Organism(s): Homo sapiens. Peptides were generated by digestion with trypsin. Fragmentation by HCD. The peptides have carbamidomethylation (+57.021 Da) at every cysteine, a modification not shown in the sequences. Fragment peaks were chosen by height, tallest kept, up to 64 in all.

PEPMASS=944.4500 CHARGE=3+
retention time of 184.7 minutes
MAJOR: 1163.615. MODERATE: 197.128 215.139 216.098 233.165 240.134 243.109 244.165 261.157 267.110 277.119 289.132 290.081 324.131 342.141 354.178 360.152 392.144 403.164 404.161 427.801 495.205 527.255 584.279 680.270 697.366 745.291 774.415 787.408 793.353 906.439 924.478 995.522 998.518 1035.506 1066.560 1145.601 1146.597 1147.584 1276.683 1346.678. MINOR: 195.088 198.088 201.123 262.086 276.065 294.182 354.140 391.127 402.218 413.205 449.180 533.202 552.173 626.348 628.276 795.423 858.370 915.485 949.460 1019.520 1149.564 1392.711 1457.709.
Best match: GSNTCELIFEDCKIPAANILGHENK at M+1
ID confidence: likely, 80%
Alternatives: GSN(+0.98)TCELIFEDCKIPAANILGHENK, long shot, 10%
The 1 Da shift has two readings: isotope or deamidation.
From protein: Isovaleryl-CoA dehydrogenase, mitochondrial (IVD, P26440)
Observed mass: 2830.328 Da (M+1 peak)
Fragment ions (best match):
* 195.088 = internal-GH
* 198.088 = internal-NT-H2O
* 216.098 = internal-NT
* 240.134 = internal-PAA
* 261.157 = y2
* 262.086 = internal-TC
* 267.110 = internal-HE
* 276.065 = internal-DC
* 277.119 = internal-FE
* 289.132 = internal-CK
* 290.081 = internal-CE
* 324.131 = internal-GHE
* 342.141 = b4-H2O
* 354.178 = internal-PAAN
* 360.152 = b4
* 391.127 = internal-TCE
* 392.144 = internal-FED
* 402.218 = internal-CKI
* 403.164 = internal-CEL
* 404.161 = internal-DCK
* 527.255 = y4
* 533.202 = internal-EDCK
* 552.173 = internal-FEDC
* 584.279 = y5
* 697.366 = y6
* 745.291 = b7-NH3
* 774.415 = y14-NH3 2+
* 858.370 = b8-NH3
* 924.478 = y8
* 995.522 = y9
* 1066.560 = y10
* 1145.601 = y11-H2O
* 1146.597 = y11-NH3
* 1147.584 = y20-NH3 2+
* 1163.615 = y11
* 1276.683 = y12